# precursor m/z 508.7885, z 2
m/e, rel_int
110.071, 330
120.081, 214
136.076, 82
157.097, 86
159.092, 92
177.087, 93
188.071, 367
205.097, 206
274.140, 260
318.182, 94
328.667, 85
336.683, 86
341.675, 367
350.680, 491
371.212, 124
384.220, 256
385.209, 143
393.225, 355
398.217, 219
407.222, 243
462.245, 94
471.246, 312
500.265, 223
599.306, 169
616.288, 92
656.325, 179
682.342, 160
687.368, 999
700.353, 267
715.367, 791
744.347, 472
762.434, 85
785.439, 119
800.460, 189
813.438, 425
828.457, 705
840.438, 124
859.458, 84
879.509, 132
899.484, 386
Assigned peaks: 110.071 H immonium, 120.081 F immonium, 471.246 b4, 687.368 a6, 715.367 b6, 800.460 a7, 828.457 b7, 879.509 y8, 899.484 b8
Assignment: HPVHPFLAV - secure, 98%
Mods: none
Monoisotopic mass: 1015.5603 Da
Share of listed intensity explained: 40%
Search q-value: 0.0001
Observed mass: 1015.562 Da
Order taken from the database: P2-H4, P5-F6

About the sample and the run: Sample source (organism): Homo sapiens. Sample conditions: material: primary tumor tissue (colon); clinical group: colorectal adenocarcinoma; extract: HLA class I peptides (W6/32 immunoprecipitation). No protease was used to prepare these peptides. Analysis was carried out on Orbitrap Ascend.